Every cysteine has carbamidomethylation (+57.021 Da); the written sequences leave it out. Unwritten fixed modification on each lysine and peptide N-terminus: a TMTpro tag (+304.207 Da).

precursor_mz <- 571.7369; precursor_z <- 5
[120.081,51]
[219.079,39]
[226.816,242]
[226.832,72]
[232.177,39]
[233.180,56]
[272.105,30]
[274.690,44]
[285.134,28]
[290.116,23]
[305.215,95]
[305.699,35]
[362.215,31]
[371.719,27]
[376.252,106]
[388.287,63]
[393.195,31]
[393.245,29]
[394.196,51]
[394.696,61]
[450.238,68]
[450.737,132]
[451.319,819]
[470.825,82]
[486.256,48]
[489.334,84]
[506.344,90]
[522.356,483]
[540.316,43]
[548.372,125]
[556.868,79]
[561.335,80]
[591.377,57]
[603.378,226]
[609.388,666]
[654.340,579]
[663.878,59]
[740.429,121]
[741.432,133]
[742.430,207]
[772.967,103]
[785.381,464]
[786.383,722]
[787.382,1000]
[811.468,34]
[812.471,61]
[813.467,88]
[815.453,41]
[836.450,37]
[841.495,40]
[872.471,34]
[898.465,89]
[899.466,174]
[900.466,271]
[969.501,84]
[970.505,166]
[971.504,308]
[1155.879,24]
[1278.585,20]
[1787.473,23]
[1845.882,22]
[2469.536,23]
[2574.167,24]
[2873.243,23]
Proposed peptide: ALNVTEAAVHFDGITAGKK [0.99]
Mass error: -1.9 ppm | Matched intensity: 20% | Cleavages seen: 9 of 18 | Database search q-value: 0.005 | Order not shown by the fragments: V4-V9, F11-I14, G17-K18
Peak identities: 451.319 y1 | 470.825 y3 2+ | 506.344 y4 2+ | 556.868 y5 2+ | 772.967 y9 2+ | 841.495 y10 2+ | 561.335 y10 3+ | 376.252 b1 | 489.334 b2 | 603.378 b3 | 120.081 immonium F | 305.215 cleaved tag
Likely co-fragmented peptide: YADMLAMSAK, 3+, precursor 570.31. Ions: 522.356 y2 | 609.388 y3 | 654.340 b3 | 740.429 y4 | 785.381 b4 | 811.468 y5 | 898.465 b5 | 969.501 b6

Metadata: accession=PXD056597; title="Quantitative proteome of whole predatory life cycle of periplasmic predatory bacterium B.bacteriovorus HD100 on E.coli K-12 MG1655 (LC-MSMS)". Species: Bdellovibrio bacteriovorus HD100. The sample was digested using trypsin. Instrument = Orbitrap Fusion Lumos.